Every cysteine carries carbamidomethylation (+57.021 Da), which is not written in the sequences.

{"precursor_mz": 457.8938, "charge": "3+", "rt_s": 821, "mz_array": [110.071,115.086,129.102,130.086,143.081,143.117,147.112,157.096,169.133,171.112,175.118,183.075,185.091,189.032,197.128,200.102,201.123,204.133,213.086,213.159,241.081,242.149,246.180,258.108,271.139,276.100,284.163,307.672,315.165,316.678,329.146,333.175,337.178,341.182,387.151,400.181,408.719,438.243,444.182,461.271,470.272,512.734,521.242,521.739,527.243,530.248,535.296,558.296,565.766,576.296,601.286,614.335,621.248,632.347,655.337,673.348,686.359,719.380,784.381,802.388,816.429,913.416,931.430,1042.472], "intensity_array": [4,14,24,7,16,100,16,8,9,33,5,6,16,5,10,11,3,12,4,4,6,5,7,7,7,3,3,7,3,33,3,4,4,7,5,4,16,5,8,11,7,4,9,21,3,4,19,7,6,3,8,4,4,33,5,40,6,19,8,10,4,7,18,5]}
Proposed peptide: AVAAQEEPDKEGK
Reliability: 99%
Alternative assignments: n/a
Elemental formula: C57H94N16O23
Intensity explained: 65%
Bond coverage: 11 of 12
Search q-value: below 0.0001
From protein: Lysine-specific demethylase 9 (RSBN1, Q5VWQ0)
Residues: 61-73
Identified fragments:
115.09 → AA-28 internal
129.10 → y1-18
130.09 → y1-17
143.08 → AA internal
143.12 → a2
147.11 → y1
171.11 → b2
185.09 → PD-28 internal
200.10 → AQ internal
204.13 → y2
213.09 → PD internal
242.15 → b3
258.11 → QE internal
271.14 → AAQ internal
315.17 → y3-18
329.15 → AQE internal
333.18 → y3
337.18 → y6^2+
341.18 → PDK internal
387.15 → QEE internal
400.18 → AAQE internal
461.27 → y4
521.24 → y9-18^2+
521.74 → y9-17^2+
527.24 → PDKEG internal
530.25 → y9^2+
565.77 → y10^2+
576.30 → y5
601.29 → y11^2+
655.34 → y6-18
673.35 → y6
784.38 → y7-18
802.39 → y7
913.42 → y8-18
931.43 → y8
1042.47 → y9-17

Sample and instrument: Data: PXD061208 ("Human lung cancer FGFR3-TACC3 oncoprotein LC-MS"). The sample analysed here came from Homo sapiens. The study looks for interaction partners that may mediate oncogenesis driven by the FGFR3-TACC3 fusion in lung cancer. FLAG immunoprecipitates from A549 cells expressing FGFR3 or one of two FGFR3-TACC3 fusion variants (FTS, FTL) were analysed by label-free quantitative proteomics. Sample conditions: strain: A549; material: cell lysate immunoprecipitate; extract: anti-FLAG immunoprecipitation. Digestion protease: trypsin. Fragmentation by HCD; spectra measured on Orbitrap Exploris 480.